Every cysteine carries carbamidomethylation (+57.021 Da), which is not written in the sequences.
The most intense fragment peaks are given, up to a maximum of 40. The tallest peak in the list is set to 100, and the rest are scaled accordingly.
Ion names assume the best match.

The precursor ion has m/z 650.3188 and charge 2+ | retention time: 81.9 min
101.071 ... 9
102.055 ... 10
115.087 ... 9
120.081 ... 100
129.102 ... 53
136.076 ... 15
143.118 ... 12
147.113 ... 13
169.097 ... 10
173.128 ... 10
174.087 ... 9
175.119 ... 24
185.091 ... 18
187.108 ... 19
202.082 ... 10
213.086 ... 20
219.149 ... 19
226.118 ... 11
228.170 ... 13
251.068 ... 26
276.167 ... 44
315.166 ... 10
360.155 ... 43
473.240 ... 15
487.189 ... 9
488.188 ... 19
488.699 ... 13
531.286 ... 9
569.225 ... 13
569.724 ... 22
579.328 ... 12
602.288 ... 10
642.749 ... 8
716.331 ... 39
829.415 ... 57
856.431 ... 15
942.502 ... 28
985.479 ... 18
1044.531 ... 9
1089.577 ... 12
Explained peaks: 102.055: imm(E); 120.081: imm(F); 136.076: imm(Y); 174.087: a2; 175.119: y1; 202.082: b2; 315.166: b3; 579.328: y5; 856.431: y7; 985.479: y8
Proposed sequence: NSLENYAFSVR
Posterior probability: 99%
PTMs: none; Elemental formula: C57H86N16O19; Theoretical neutral mass: 1298.6255 Da; Bond coverage: 5 of 10; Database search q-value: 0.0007; Precursor neutral mass: 1298.623 Da; Residues the ladder does not order: N1-S2, N5-Y6, A7-V10

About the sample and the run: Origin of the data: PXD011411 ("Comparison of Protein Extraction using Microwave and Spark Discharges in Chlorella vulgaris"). The sample is from Chlorella vulgaris. Sample details: material: whole cells; treatment: spark discharge; extract: pellet; time: directly processed. The proteins underwent trypsin digestion. Fragmentation by HCD; spectra measured on Q Exactive.